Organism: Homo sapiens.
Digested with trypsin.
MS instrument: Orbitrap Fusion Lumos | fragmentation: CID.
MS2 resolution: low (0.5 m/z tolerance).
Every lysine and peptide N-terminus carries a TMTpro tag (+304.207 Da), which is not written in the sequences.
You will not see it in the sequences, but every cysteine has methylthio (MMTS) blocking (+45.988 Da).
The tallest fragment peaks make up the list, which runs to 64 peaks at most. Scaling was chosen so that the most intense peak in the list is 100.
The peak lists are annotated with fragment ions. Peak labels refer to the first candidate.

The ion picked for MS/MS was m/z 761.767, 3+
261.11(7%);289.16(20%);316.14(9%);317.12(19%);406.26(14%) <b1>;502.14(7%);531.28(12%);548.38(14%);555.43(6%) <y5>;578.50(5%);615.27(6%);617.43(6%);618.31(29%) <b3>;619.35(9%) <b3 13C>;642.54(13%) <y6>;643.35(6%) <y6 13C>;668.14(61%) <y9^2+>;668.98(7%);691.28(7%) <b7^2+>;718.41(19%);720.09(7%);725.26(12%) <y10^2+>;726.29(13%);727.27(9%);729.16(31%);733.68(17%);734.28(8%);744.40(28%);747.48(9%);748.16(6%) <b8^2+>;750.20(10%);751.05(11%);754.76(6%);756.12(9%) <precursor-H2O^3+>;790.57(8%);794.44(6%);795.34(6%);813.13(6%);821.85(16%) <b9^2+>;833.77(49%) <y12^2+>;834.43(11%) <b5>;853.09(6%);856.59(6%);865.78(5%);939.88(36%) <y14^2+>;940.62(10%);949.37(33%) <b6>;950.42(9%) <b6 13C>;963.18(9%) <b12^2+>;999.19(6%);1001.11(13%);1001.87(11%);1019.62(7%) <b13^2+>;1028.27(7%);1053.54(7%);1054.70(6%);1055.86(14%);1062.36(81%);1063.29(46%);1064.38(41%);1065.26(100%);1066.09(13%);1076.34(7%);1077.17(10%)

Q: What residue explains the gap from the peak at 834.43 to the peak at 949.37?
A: The residue matching the gap of 114.94 is aspartate (D), residue mass 115.03.

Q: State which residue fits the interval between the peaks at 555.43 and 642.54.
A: The residue mass of serine (S) is 87.03, which matches the gap of 87.11.

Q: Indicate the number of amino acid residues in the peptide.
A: The peptide has 15 residues.

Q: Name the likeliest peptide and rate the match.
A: TPDSEDKLFSPVIAR 99%

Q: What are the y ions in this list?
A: y5, y6, y9, y10, y12 and y14.